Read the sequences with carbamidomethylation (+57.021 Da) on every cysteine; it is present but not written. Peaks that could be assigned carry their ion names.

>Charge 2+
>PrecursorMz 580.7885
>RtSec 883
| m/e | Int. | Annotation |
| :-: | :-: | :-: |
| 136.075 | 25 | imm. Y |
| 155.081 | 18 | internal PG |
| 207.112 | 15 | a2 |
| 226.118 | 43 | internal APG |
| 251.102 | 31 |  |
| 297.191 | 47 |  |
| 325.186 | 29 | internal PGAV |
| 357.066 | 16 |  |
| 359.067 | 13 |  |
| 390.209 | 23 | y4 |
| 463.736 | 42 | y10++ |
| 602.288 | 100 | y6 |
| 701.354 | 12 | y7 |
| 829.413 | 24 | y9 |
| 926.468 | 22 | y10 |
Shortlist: {"YAPGAVPDAGSR": 0.90}
Error: +0.2 ppm
Share of listed intensity explained: 77%
Backbone bonds with an ion: 5 of 11
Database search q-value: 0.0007
Observed mass: 1159.562 Da
Order taken from the database: Y1-A2, G4-A5, P7-D8, A9-R12

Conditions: Recorded for this sample: material: biological traces on historical clothing; extract: SDS-PAGE single band, trypsin digest. The peptides come from proteins digested with trypsin. For these measurements the instrument was Orbitrap Astral.